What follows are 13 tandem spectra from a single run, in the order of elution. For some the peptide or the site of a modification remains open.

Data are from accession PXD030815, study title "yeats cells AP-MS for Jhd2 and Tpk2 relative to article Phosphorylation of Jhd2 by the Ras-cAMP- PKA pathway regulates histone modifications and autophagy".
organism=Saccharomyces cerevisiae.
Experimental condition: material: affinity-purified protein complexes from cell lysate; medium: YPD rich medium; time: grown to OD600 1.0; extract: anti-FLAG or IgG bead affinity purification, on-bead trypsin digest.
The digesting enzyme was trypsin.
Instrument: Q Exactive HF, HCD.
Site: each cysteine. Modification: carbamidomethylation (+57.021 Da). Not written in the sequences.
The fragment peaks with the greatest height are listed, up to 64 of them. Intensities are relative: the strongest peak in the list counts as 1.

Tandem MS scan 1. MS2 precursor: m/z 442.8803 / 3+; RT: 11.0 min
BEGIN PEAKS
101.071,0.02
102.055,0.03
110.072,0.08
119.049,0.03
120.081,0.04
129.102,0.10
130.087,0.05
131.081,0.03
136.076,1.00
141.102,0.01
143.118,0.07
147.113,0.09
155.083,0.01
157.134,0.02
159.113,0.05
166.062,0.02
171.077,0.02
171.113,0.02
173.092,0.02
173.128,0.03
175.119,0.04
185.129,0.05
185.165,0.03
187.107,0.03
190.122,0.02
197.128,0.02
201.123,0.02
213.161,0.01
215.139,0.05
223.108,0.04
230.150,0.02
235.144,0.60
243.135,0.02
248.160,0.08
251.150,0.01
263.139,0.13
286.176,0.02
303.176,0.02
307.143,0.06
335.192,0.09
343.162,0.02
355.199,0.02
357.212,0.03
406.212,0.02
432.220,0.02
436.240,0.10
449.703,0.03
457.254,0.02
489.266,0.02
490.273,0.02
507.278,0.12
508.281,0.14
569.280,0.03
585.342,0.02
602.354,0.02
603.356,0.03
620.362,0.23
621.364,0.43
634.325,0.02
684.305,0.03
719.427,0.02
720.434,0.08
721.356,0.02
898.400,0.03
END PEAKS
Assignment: LESVDVDHEAGR
Certainty: 85%
Calculated mass: 1325.6212 Da | Intensity explained: 8% | Source protein: Glycogen [starch] synthase isoform 2 (GSY2, P27472) | Organism: Saccharomyces cerevisiae
Annotation: 110.072 -> Imm-H | 215.139 -> a2 | 175.119 -> y1 | 569.280 -> y5 | 898.400 -> y8 | 449.703 -> y8²⁺ | 684.305 -> y6 | 102.055 -> Imm-E | 303.176 -> y3 | 432.220 -> y4 | 243.135 -> b2

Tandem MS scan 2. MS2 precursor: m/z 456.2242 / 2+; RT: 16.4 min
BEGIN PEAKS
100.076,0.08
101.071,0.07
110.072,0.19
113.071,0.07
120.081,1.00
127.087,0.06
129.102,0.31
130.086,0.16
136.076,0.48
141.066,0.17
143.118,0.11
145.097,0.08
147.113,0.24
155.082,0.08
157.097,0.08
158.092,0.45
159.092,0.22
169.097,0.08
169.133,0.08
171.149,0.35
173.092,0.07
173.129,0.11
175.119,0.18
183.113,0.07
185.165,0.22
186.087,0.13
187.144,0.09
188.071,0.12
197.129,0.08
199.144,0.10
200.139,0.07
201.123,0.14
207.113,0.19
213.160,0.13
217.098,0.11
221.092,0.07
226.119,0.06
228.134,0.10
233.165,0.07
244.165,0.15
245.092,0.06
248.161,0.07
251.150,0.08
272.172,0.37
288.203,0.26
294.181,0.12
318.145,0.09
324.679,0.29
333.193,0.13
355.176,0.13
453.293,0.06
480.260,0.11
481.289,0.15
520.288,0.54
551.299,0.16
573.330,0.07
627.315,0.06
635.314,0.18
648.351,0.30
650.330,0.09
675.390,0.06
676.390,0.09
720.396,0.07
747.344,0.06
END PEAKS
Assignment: FNGPYWK
Certainty: 40%
Annotation: 120.081 -> Imm-F | 136.076 -> Imm-Y | 129.102 -> y1-H2O | 147.113 -> y1 | 159.092 -> Imm-W | 130.086 -> y1-NH3 | 333.193 -> y2 | 650.330 -> y5 | 318.145 -> internal GPY | 747.344 -> y6-NH3 | 245.092 -> b2-NH3

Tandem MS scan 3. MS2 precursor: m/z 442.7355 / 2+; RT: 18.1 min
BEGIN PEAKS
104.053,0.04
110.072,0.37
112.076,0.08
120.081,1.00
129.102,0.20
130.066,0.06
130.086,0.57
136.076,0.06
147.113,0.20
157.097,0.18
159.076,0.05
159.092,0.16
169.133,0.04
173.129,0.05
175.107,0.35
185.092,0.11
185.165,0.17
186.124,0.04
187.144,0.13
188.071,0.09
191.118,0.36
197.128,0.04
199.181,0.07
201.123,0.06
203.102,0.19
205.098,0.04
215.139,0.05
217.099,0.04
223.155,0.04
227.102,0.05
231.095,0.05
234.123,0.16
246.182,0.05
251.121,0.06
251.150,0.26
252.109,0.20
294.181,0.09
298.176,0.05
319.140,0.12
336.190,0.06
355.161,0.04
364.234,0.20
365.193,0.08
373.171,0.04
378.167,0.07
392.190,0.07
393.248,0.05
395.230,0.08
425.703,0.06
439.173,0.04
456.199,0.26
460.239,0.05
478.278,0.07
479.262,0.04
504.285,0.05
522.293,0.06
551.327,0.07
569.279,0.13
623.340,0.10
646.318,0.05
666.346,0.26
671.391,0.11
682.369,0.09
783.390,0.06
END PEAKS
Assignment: TTILHNW
Certainty: 99%
Calculated mass: 883.4552 Da | Intensity explained: 28% | Source protein: FACT complex subunit SPT16 (SPT16, P32558) | Organism: Saccharomyces cerevisiae
Annotation: 110.072 -> Imm-H | 175.107 -> a2 | 456.199 -> y3 | 364.234 -> internal ILH | 203.102 -> b2 | 159.092 -> Imm-W | 569.279 -> y4 | 319.140 -> y2 | 185.092 -> b2-H2O | 682.369 -> y5 | 365.193 -> internal LHN | 478.278 -> internal ILHN | 298.176 -> b3-H2O | 205.098 -> y1 | 439.173 -> y3-NH3

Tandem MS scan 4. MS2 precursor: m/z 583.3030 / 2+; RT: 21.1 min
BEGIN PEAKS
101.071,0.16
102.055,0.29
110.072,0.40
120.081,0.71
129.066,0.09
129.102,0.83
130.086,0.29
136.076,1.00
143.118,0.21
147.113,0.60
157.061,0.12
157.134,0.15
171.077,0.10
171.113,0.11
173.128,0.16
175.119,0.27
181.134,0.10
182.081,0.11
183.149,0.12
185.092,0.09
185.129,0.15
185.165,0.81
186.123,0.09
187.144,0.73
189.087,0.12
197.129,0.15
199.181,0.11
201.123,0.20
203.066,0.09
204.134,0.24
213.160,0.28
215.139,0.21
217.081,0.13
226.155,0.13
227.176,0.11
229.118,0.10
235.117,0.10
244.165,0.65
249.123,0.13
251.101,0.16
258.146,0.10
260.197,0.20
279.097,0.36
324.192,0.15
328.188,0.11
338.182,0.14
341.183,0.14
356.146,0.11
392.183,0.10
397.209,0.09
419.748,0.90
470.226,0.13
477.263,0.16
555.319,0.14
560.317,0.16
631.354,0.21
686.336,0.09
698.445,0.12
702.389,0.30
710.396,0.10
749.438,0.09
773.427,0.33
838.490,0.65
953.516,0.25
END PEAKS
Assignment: YDIAAASLANR as its M+1 isotope
Certainty: 85%
Calculated mass: 1163.5935 Da | Intensity explained: 18% | Source protein: Phospholipid-transporting ATPase DNF1 (DNF1, P32660) | Organism: Saccharomyces cerevisiae
Annotation: 136.076 -> Imm-Y | 279.097 -> b2 | 773.427 -> y8 | 702.389 -> y7 | 175.119 -> y1 | 631.354 -> y6 | 560.317 -> y5 | 251.101 -> a2 | 392.183 -> b3

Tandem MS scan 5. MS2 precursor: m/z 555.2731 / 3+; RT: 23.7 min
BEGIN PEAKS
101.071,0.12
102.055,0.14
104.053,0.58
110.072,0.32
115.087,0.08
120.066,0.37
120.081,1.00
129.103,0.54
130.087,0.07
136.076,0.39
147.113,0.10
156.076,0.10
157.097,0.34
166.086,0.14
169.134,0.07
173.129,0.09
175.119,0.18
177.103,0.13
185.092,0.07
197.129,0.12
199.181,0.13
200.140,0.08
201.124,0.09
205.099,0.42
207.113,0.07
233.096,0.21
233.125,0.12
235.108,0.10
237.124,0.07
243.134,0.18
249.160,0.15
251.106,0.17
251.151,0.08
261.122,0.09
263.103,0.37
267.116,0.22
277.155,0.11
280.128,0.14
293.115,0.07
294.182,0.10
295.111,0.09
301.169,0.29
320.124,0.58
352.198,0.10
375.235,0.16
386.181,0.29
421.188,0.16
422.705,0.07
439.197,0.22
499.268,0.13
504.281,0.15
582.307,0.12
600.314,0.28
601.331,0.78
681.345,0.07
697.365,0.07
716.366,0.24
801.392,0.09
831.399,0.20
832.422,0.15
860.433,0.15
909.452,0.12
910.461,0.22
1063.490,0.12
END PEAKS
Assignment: TMERPVSFDPESIR
Certainty: 99%
Calculated mass: 1662.8036 Da | Intensity explained: 32% | Source protein: Glucose-6-phosphate 1-dehydrogenase (ZWF1, P11412) | Organism: Saccharomyces cerevisiae
Annotation: 120.081 -> Imm-F | 601.331 -> y5 | 104.053 -> Imm-M | 205.099 -> a2 | 301.169 -> y5²⁺ | 233.096 -> b2 | 175.119 -> y1 | 375.235 -> y3 | 504.281 -> y4 | 102.055 -> Imm-E | 1063.490 -> b9 | 801.392 -> b7

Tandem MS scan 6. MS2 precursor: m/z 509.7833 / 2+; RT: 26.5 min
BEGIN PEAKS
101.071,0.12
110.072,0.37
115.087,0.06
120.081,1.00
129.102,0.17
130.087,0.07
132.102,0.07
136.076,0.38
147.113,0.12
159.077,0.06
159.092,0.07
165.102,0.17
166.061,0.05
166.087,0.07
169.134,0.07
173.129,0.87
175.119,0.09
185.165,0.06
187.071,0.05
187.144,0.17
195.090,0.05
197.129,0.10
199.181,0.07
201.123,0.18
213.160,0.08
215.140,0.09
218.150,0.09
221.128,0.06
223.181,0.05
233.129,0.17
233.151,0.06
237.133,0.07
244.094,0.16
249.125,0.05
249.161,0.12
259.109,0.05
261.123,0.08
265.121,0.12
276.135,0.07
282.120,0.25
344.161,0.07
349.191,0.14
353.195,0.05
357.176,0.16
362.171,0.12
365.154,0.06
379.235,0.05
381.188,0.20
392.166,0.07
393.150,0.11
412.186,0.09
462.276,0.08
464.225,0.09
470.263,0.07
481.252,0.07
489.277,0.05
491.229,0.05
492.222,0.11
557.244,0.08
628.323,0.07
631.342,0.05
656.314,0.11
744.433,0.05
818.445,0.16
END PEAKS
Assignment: SIDQIIMAK
Certainty: 85%
Calculated mass: 1017.5529 Da | Intensity explained: 27% | Source protein: T-complex protein 1 subunit theta (CCT8, P47079) | Organism: Saccharomyces cerevisiae
Annotation: 173.129 -> a2 | 201.123 -> b2 | 129.102 -> y1-H2O | 818.445 -> y7 | 357.176 -> internal IDQ | 349.191 -> y3 | 147.113 -> y1 | 101.071 -> Imm-Q | 218.150 -> y2 | 462.276 -> y4 | 130.087 -> y1-NH3 | 470.263 -> internal IDQI

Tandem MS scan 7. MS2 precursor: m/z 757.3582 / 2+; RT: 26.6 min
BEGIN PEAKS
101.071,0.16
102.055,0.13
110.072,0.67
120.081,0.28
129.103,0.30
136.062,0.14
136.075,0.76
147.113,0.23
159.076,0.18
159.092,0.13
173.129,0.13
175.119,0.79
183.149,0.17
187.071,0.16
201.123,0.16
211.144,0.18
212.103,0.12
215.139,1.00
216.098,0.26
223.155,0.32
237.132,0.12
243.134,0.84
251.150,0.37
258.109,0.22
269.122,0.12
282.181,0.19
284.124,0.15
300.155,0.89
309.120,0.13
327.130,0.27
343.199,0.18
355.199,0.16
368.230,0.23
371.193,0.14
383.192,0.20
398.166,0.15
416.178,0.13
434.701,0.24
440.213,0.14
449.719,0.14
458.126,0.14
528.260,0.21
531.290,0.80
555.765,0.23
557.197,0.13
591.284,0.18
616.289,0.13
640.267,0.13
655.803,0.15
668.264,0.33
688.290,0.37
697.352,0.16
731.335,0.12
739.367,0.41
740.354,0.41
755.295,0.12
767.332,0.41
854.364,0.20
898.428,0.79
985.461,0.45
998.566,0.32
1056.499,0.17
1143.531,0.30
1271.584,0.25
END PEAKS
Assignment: IEGASASPICCHVL
Certainty: 99%
Calculated mass: 1512.7065 Da | Intensity explained: 47% | Source protein: N-terminal acetyltransferase A complex subunit NAT1 (NAT1, P12945) | Organism: Saccharomyces cerevisiae
Annotation: 215.139 -> a2 | 300.155 -> b3 | 243.134 -> b2 | 898.428 -> y7 | 110.072 -> Imm-H | 985.461 -> y8 | 767.332 -> internal PICCHV | 688.290 -> y5 | 668.264 -> internal PICCH | 1143.531 -> y10 | 216.098 -> internal GAS | 1271.584 -> y12 | 368.230 -> y3 | 258.109 -> internal EGA | 528.260 -> y4 | 343.199 -> a4 | 1056.499 -> y9 | 449.719 -> y7²⁺ | 371.193 -> b4 | 440.213 -> b5-H2O | 458.126 -> internal CCH | 102.055 -> Imm-E | 616.289 -> b7 | 557.197 -> internal CCHV

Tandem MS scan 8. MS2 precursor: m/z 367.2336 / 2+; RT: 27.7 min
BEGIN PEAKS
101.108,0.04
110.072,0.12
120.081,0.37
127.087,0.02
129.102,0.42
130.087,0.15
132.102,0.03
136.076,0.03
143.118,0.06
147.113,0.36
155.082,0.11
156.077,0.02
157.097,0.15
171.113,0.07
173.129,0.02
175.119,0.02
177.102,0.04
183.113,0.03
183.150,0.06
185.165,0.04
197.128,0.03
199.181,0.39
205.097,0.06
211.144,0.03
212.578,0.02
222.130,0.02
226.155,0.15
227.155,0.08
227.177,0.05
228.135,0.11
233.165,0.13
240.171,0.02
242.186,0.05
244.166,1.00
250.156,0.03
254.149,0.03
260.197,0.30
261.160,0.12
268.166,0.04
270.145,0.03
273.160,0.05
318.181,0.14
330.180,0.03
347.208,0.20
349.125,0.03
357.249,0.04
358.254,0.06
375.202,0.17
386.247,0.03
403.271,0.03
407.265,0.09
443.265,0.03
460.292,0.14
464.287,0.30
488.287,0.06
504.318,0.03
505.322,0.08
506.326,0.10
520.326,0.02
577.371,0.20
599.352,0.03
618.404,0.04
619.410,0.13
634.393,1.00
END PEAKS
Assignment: VGLGFLK
Certainty: 99%
Calculated mass: 732.4534 Da | Intensity explained: 55% | Source protein: V-type proton ATPase catalytic subunit A (VMA1, P17255) | Organism: Saccharomyces cerevisiae
Annotation: 634.393 -> y6 | 129.102 -> a2 | 120.081 -> Imm-F | 147.113 -> y1 | 464.287 -> y4 | 260.197 -> y2 | 577.371 -> y5 | 375.202 -> internal GLGF | 157.097 -> b2 | 130.087 -> y1-NH3 | 318.181 -> internal LGF | 233.165 -> internal FL-CO | 261.160 -> internal FL | 228.135 -> internal GLG | 407.265 -> y3 | 171.113 -> internal GL | 205.097 -> internal GF | 143.118 -> internal GL-CO | 242.186 -> a3 | 177.102 -> internal GF-CO | 101.108 -> Imm-K

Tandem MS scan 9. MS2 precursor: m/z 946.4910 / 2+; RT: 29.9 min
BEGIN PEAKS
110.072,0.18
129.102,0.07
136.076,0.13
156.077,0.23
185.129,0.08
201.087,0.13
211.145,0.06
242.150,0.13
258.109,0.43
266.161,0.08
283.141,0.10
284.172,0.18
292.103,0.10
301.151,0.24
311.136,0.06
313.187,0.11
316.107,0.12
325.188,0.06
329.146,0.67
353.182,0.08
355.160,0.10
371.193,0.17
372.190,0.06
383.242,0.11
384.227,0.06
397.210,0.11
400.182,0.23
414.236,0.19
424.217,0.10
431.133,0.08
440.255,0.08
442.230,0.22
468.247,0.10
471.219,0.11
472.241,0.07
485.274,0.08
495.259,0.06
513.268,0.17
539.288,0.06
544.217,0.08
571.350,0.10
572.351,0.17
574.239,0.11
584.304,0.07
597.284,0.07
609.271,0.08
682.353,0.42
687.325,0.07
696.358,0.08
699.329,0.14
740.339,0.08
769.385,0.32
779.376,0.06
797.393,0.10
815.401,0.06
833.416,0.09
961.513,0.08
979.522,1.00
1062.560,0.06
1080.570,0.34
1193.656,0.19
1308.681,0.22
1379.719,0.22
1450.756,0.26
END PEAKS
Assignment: AEGAIAADLTPISPSDVHK
Certainty: 99%
Calculated mass: 1890.9687 Da | Intensity explained: 70% | Source protein: ATP-dependent 6-phosphofructokinase subunit beta (PFK2, P16862) | Organism: Saccharomyces cerevisiae
Annotation: 979.522 -> y9 | 329.146 -> b4 | 258.109 -> b3 | 682.353 -> y6 | 1080.570 -> y10 | 769.385 -> y7 | 1450.756 -> y14 | 301.151 -> a4 | 1379.719 -> y13 | 1308.681 -> y12 | 442.230 -> b5 | 414.236 -> a5 | 1193.656 -> y11 | 284.172 -> y2 | 110.072 -> Imm-H | 371.193 -> internal EGAI | 513.268 -> b6 | 699.329 -> b8 | 242.150 -> internal GAI | 201.087 -> b2 | 313.187 -> internal GAIA | 383.242 -> y3 | 424.217 -> b5-H2O | 485.274 -> a6 | 961.513 -> y9-H2O | 266.161 -> y2-H2O | 185.129 -> internal AI | 129.102 -> y1-H2O | 597.284 -> internal PISPSD | 584.304 -> b7 | 495.259 -> b6-H2O | 311.136 -> b4-H2O | 1062.560 -> y10-H2O | 211.145 -> internal PI

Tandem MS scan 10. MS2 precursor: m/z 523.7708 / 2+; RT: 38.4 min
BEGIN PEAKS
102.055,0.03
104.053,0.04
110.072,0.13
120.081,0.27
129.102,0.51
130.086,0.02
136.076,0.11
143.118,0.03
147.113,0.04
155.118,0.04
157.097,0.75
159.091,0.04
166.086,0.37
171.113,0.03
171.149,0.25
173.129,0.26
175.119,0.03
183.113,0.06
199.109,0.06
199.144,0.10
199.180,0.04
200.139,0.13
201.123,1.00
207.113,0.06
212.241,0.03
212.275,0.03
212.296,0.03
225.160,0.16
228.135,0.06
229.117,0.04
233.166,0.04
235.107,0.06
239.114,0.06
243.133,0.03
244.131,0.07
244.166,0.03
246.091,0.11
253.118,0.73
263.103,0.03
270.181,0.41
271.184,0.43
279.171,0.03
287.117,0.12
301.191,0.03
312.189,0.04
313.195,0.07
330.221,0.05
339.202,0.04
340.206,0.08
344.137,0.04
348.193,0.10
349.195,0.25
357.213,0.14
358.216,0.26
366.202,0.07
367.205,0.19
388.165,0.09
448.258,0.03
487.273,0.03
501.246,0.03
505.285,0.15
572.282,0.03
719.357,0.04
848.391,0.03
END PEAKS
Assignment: VVEFAITHM
Certainty: 85%
Calculated mass: 1045.5267 Da | Intensity explained: 13% | Source protein: Proteasome subunit alpha type-1 (SCL1, P21243) | Organism: Saccharomyces cerevisiae
Annotation: 120.081 -> Imm-F | 171.149 -> a2 | 110.072 -> Imm-H | 287.117 -> y2 | 199.144 -> b2 | 388.165 -> y3 | 104.053 -> Imm-M | 719.357 -> y6 | 848.391 -> y7 | 501.246 -> y4 | 102.055 -> Imm-E | 572.282 -> y5

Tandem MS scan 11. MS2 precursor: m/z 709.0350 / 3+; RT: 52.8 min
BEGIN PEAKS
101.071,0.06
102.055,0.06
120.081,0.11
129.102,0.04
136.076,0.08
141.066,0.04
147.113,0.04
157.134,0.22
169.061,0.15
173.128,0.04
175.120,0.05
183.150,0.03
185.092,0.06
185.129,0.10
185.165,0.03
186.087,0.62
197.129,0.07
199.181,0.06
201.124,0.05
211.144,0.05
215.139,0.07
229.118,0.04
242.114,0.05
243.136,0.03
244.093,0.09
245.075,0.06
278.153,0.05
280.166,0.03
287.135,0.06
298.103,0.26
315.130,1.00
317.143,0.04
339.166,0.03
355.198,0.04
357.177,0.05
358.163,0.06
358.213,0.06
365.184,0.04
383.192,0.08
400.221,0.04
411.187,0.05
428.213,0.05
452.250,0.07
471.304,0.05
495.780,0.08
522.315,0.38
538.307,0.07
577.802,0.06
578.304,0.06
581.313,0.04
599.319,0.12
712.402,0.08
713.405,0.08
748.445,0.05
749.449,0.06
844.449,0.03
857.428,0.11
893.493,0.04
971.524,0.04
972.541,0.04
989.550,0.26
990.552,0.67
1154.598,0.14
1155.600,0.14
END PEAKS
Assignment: AISTQLDEIPSIGYDPHLR
Certainty: 75%
Annotation: 522.315 -> y4 | 157.134 -> a2 | 1155.600 -> b11 | 1154.598 -> y10 | 857.428 -> y7 | 185.129 -> b2 | 136.076 -> Imm-Y | 101.071 -> Imm-Q | 102.055 -> Imm-E | 578.304 -> y10²⁺ M+1 | 577.802 -> y10²⁺ | 175.120 -> y1 | 355.198 -> b4-H2O

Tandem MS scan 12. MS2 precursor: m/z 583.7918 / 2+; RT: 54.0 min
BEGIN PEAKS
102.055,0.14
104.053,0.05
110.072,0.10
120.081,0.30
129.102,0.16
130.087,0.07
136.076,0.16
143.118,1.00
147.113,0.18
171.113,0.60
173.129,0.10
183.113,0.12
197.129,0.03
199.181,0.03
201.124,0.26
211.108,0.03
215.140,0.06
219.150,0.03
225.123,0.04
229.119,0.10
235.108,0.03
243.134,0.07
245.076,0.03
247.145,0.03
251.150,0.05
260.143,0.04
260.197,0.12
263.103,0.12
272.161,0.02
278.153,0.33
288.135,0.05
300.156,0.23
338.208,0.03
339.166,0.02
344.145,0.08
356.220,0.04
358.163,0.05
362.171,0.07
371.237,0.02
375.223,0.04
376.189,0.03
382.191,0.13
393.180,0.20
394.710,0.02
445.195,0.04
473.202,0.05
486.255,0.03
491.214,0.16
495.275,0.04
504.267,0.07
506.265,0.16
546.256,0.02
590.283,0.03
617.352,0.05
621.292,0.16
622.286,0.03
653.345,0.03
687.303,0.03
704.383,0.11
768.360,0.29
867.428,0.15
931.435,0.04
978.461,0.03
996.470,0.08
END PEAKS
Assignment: GLEVFDIDMK
Certainty: 99%
Calculated mass: 1165.5689 Da | Intensity explained: 76% | Source protein: Translation machinery-associated protein 22 (TMA22, P47089) | Organism: Saccharomyces cerevisiae
Annotation: 143.118 -> a2 | 171.113 -> b2 | 278.153 -> y2 | 120.081 -> Imm-F | 768.360 -> y6 | 201.124 -> internal EV-CO | 300.156 -> b3 | 393.180 -> y3 | 147.113 -> y1 | 491.214 -> internal EVFD | 506.265 -> y4 | 621.292 -> y5 | 129.102 -> y1-H2O | 867.428 -> y7 | 102.055 -> Imm-E | 263.103 -> internal FD | 229.119 -> internal EV | 996.470 -> y8 | 344.145 -> internal DID | 362.171 -> internal VFD | 130.087 -> y1-NH3 | 243.134 -> internal LE | 215.140 -> internal LE-CO | 104.053 -> Imm-M | 260.143 -> y2-H2O | 225.123 -> internal LE-H2O | 978.461 -> y8-H2O | 247.145 -> internal VF | 211.108 -> internal EV-H2O | 219.150 -> internal VF-CO | 235.108 -> internal FD-CO | 376.189 -> internal EVF | 272.161 -> a3

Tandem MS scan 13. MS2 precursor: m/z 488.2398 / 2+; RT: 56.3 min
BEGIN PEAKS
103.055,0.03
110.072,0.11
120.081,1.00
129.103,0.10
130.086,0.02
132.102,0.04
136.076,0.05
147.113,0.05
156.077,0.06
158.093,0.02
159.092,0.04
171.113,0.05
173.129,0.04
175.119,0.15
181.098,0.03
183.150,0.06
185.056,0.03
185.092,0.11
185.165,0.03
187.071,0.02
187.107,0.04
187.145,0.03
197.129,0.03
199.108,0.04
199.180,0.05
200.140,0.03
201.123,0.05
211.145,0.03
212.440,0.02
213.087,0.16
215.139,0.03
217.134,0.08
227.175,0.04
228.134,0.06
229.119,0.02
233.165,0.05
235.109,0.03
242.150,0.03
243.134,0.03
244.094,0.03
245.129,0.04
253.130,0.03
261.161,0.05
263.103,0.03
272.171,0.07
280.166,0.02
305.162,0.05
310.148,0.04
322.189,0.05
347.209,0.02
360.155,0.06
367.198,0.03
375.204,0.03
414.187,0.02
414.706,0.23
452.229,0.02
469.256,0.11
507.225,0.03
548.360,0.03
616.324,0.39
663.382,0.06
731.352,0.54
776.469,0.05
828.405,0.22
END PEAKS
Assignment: FPDFFFR
Certainty: 99%
Calculated mass: 974.4650 Da | Intensity explained: 65% | Source protein: 5'-3' exoribonuclease 1 (XRN1, P22147) | Organism: Saccharomyces cerevisiae
Annotation: 120.081 -> Imm-F | 731.352 -> y5 | 616.324 -> y4 | 414.706 -> y6²⁺ | 828.405 -> y6 | 213.087 -> internal PD | 175.119 -> y1 | 185.092 -> internal PD-CO | 469.256 -> y3 | 217.134 -> a2 | 360.155 -> b3 | 305.162 -> y2-NH3 | 322.189 -> y2 | 245.129 -> b2 | 263.103 -> internal DF | 507.225 -> b4 | 235.109 -> internal DF-CO | 452.229 -> y3-NH3 | 158.093 -> y1-NH3